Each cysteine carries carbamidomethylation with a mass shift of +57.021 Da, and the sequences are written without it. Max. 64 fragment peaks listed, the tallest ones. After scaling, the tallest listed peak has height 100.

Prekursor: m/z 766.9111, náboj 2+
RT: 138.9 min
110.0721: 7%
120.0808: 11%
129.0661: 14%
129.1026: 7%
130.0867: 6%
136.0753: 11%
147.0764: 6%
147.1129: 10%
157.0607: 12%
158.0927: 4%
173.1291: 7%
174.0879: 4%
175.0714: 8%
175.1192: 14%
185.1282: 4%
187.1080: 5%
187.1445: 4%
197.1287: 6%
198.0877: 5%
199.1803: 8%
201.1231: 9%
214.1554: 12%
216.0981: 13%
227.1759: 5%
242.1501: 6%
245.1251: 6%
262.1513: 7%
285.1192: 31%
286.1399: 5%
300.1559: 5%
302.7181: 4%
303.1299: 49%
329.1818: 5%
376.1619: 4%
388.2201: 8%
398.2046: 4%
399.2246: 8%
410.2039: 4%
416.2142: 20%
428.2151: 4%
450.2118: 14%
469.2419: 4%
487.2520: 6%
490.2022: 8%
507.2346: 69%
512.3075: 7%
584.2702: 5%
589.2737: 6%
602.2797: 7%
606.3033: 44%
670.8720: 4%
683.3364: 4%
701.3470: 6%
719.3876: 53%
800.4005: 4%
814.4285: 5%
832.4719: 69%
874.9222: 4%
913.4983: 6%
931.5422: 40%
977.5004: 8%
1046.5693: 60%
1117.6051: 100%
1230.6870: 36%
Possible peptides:
1. SSQIADVLLVGGMSR (confidence 99%)
PTMs: none; Elemental formula: C64H113N19O22S; Calculated monoisotopic mass: 1531.8028 Da; Precursor mass error: +3.1 ppm; Cleavages seen: 12 of 14; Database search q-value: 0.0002; Protein match: Heat shock protein hsp-6 (hsp-6, P11141); Residues: 356-370; Species: Caenorhabditis elegans
Assignments:
a2	147.0764
b2-H2O	157.0607
y1-NH3	158.0927
b2	175.0714
y1	175.1192
IA internal	185.1282
SQ-H2O internal	198.0877
LL-CO internal	199.1803
QI-CO internal	214.1554
SQ internal	216.0981
LL internal	227.1759
QI internal	242.1501
y2-NH3	245.1251
y2	262.1513
b3-H2O	285.1192
ADV internal	286.1399
IAD internal	300.1559
b3	303.1299
SQI internal	329.1818
y3-NH3	376.1619
a4	388.2201
b4-H2O	398.2046
IADV internal	399.2246
b4	416.2142
QIAD internal	428.2151
y4	450.2118
b5-H2O	469.2419
b5	487.2520
y5	507.2346
b6-H2O	584.2702
y6-NH3	589.2737
b6	602.2797
y6	606.3033
y13-H2O 2+	670.8720
b7-H2O	683.3364
b7	701.3470
y7	719.3876
b8	814.4285
y8	832.4719
y9	931.5422
y10	1046.5693
y11	1117.6051
y12	1230.6870

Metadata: Organisms in this study: Caenorhabditis elegans and Homo sapiens. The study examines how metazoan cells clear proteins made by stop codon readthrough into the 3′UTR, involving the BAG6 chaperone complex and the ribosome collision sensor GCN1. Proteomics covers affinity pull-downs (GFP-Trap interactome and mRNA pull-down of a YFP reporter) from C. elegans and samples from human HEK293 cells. Enzyme used for proteolysis: trypsin. The peptide ions were fragmented by HCD; the mass spectrometer was Q Exactive HF.